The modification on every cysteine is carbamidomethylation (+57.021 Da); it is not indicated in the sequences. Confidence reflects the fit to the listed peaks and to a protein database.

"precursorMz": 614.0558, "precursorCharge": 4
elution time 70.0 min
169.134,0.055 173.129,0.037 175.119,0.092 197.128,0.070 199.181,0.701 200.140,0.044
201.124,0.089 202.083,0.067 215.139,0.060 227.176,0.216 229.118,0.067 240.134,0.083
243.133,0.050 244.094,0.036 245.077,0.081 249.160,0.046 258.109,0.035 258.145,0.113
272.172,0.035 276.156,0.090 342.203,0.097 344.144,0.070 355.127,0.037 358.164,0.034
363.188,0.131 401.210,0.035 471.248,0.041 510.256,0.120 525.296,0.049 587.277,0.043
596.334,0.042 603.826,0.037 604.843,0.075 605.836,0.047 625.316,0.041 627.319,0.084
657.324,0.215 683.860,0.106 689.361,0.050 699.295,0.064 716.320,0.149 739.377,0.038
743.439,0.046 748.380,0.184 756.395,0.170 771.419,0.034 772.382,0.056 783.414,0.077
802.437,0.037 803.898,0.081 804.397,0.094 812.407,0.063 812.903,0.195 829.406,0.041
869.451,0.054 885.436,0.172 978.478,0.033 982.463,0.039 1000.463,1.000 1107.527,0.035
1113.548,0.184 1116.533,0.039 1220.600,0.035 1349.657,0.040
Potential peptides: {"SNEKQELQ[Deamidated]ELNDRFANFIEK": "high", "SNEKQELQELNDRFANFIEK at M+1": "very low"}
Molecular formula: C106H165N29O38 | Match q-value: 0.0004 | Residues whose order the peaks leave open: S1-N2, E3-Q5, N11-I18, E19-K20
Explained peaks, assuming the first:
169.134,0.055 [none] 173.129,0.037 [none] 175.119,0.092 [none] 197.128,0.070 [none] 199.181,0.701 [none] 200.140,0.044 [none]
201.124,0.089 [none] 202.083,0.067 [b2] 215.139,0.060 [none] 227.176,0.216 [none] 229.118,0.067 [none] 240.134,0.083 [none]
243.133,0.050 [none] 244.094,0.036 [none] 245.077,0.081 [none] 249.160,0.046 [none] 258.109,0.035 [none] 258.145,0.113 [y2-H2O]
272.172,0.035 [none] 276.156,0.090 [y2] 342.203,0.097 [none] 344.144,0.070 [none] 355.127,0.037 [none] 358.164,0.034 [none]
363.188,0.131 [none] 401.210,0.035 [none] 471.248,0.041 [none] 510.256,0.120 [none] 525.296,0.049 [none] 587.277,0.043 [b5]
596.334,0.042 [none] 603.826,0.037 [none] 604.843,0.075 [none] 605.836,0.047 [none] 625.316,0.041 [none] 627.319,0.084 [y10 2+]
657.324,0.215 [none] 683.860,0.106 [y11 2+] 689.361,0.050 [none] 699.295,0.064 [b6-NH3] 716.320,0.149 [b6] 739.377,0.038 [y12-H2O 2+]
743.439,0.046 [none] 748.380,0.184 [y12 2+] 756.395,0.170 [none] 771.419,0.034 [none] 772.382,0.056 [none] 783.414,0.077 [none]
802.437,0.037 [none] 803.898,0.081 [y13-H2O 2+] 804.397,0.094 [y13-NH3 2+] 812.407,0.063 [none] 812.903,0.195 [y13 2+] 829.406,0.041 [b7]
869.451,0.054 [y14 2+] 885.436,0.172 [none] 978.478,0.033 [none] 982.463,0.039 [none] 1000.463,1.000 [none] 1107.527,0.035 [none]
1113.548,0.184 [none] 1116.533,0.039 [none] 1220.600,0.035 [none] 1349.657,0.040 [none]

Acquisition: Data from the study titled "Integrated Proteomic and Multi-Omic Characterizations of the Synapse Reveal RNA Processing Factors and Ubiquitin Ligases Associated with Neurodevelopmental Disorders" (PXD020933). Organisms in this study: Homo sapiens and Mus musculus. The digesting enzyme was trypsin. Instrument: Q Exactive (fragmentation by HCD).